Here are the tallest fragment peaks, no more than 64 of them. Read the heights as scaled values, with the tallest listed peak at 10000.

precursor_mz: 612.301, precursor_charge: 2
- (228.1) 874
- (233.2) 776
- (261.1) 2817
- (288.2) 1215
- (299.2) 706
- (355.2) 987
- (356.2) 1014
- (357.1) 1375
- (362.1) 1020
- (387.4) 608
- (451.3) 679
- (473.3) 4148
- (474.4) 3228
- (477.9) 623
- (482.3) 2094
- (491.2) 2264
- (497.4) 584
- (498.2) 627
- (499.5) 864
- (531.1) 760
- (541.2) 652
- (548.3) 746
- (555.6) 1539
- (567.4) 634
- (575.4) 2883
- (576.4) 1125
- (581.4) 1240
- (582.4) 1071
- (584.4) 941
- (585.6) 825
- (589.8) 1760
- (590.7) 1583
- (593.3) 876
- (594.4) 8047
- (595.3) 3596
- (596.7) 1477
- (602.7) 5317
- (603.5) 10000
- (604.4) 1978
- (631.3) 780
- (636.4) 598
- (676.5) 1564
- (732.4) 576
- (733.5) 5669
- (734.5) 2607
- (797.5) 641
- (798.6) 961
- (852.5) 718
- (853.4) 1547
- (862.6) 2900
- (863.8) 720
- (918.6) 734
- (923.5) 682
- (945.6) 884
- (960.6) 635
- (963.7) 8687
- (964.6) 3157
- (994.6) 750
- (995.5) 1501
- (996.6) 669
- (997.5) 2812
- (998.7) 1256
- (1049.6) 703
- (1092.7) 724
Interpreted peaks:
| m/z | ion |
|---|---|
| 603.5 | precursor-H2O++ |
| 963.7 | y9 |
| 733.5 | y7 |
| 473.3 | b4-H2O or y9-H2O++ |
| 474.4 | y4 |
| 964.6 | y9 isotope |
| 862.6 | y8 |
| 575.4 | y5 |
| 261.1 | b2 |
| 734.5 | y7 isotope |
| 491.2 | b4 |
| 482.3 | y9++ |
| 676.5 | y6 |
| 288.2 | y2 |
| 576.4 | y5 isotope |
| 362.1 | b3 |
| 945.6 | y9-H2O |
| 631.3 | b6-H2O |
| 233.2 | a2 |
| 548.3 | b5 |
| 918.6 | b9-H2O |
| 1092.7 | y10 |
| 863.8 | y8 isotope |
| 1049.6 | b10 |
| 387.4 | y3 |
| 732.4 | b7-H2O |
Candidate sequences:
- METEGTTSVLR, 0.99
Modifications: none
Chemical formula: C49H86N14O20S
Theoretical neutral mass: 1222.5864 Da
Share of listed intensity explained: 54%
Bonds covered: 10 of 10
Neutral mass: 1222.587 Da
Residues the ladder does not order: none

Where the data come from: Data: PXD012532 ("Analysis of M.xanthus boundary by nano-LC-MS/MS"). The material is from Myxococcus xanthus DK 1622. Recorded for this sample: strain: DK1622; material: colony cells from interaction zone; medium: CTT agar (1.5%); pairing: wild type with wild type (non-boundary); genotype: wild type. Peptides were generated by digestion with trypsin. Instrument = LTQ Orbitrap Velos; fragmentation = CID. Low-resolution MS/MS; allow 0.5 m/z on fragment masses.